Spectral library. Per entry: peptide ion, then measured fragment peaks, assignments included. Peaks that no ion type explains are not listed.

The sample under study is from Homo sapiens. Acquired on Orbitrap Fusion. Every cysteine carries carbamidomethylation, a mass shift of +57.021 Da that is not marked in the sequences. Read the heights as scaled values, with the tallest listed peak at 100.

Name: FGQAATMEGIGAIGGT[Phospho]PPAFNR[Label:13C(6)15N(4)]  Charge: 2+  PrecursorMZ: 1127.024
711.369 100 "y6"; 1149.577 13 "y12-H3PO4"; 908.442 12 "y9-H3PO4"; 1006.424 10 "y9"; 333.151 10 "b3"; 120.079 10 "F immonium"; 1247.548 9 "y12"; 1319.667 7 "y14-H3PO4"; 185.125 6 "y1"; 299.167 6 "y2";
1021.513 6 "y10-H3PO4"; 1078.001 5 "prec-H3PO4 2+"; 404.189 5 "b4"; 1119.483 4 "y10"; 430.204 4 "internal-PAFN"; 1448.712 4 "y15-H3PO4"; 446.230 4 "y3"; 558.262 4 "b6-H2O"; 1417.651 4 "y14"; 614.309 4 "y5";
1262.638 4 "y13-H3PO4"; 1092.560 4 "y11-H3PO4"; 794.401 3 "y7-H3PO4"; 186.085 3 "internal-GQ"
Reliability: 99%

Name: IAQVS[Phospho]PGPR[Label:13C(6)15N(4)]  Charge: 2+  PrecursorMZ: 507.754
604.335 100 "y6-H3PO4"; 436.248 99 "y4"; 803.423 68 "y8-H3PO4"; 732.390 58 "b8-H3PO4"; 157.131 43 "a2"; 185.126 38 "b2"; 901.401 30 "y8"; 505.270 28 "y5-H3PO4"; 406.683 22 "y7-H2O 2+"; 313.184 20 "b3";
603.244 19 "y5"; 200.100 19 "internal-AQ"; 339.197 17 "y3"; 702.309 17 "y6"; 813.339 17 "b8-NH3"; 812.357 16 "b8-H2O"; 282.178 13 "y2"; 402.221 11 "y8-H3PO4 2+"; 415.687 11 "y7 2+"; 407.190 8 "y7-H2O 2+ isotope"
Reliability: 99%

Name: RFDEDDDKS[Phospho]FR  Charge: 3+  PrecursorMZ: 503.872
471.542 100 "prec-H3PO4 3+ isotope"; 391.203 83 "a3"; 419.198 79 "b3"; 471.207 74 "prec-H3PO4 3+"; 663.263 69 "b5"; 778.287 67 "b6"; 317.664 60 "y5-H3PO4 2+"; 322.183 51 "y2"; 893.312 39 "b7"; 375.177 35 "y6-H3PO4 2+";
548.242 33 "b4"; 175.116 28 "y1"; 260.152 23 "y4-H3PO4 2+"; 519.295 19 "y4-H3PO4"
Reliability: 99%